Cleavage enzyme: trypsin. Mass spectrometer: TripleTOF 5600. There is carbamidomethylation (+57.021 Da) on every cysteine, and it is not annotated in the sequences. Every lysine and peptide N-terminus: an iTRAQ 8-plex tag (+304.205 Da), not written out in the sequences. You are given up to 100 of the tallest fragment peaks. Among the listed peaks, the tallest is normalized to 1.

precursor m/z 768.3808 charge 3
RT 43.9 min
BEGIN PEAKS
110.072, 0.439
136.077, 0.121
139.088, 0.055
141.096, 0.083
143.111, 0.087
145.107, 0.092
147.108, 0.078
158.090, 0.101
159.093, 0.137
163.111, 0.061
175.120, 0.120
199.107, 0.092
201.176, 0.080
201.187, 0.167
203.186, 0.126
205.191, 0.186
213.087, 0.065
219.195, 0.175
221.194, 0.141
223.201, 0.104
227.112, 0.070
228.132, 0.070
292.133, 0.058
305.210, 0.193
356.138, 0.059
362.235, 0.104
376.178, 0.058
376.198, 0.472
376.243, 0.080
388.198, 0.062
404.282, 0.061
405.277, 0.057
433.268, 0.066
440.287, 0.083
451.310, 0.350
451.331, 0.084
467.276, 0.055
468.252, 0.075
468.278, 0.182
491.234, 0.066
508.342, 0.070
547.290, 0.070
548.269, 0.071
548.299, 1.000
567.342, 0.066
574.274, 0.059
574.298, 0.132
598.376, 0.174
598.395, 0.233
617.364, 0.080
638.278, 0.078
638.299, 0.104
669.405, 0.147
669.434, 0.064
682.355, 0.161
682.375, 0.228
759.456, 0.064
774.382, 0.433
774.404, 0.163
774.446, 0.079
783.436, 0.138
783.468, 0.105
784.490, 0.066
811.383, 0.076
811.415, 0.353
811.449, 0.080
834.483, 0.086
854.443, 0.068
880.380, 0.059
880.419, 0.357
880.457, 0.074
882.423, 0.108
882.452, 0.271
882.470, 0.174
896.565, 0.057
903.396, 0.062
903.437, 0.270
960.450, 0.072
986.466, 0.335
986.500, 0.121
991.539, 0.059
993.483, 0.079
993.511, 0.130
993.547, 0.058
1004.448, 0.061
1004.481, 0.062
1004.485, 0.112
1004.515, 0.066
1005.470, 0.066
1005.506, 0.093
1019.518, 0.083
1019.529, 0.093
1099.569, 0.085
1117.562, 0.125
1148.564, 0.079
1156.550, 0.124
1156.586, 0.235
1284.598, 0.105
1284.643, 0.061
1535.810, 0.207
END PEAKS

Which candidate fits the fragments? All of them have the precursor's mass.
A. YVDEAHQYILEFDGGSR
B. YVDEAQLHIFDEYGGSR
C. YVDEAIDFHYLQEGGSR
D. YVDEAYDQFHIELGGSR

A fits best. Matching the b and y ions to the spectrum gives 15 for A, 8 for B, 8 for C and 8 for D.

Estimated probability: 99%
Matched peaks: 175.120: y1 | 376.198: y4 | 638.299: y6 | 880.419: y8 | 993.511: y9 | 1156.550: y10 | 1284.643: y11 | 811.383: y14(2+) | 468.278: b1 | 567.342: b2 | 682.375: b3 | 811.415: b4 | 882.452: b5 | 1019.518: b6 | 574.298: b7(2+) | 158.090: y1-NH3 | 440.287: a1 | 110.072: Imm-H | 136.077: Imm-Y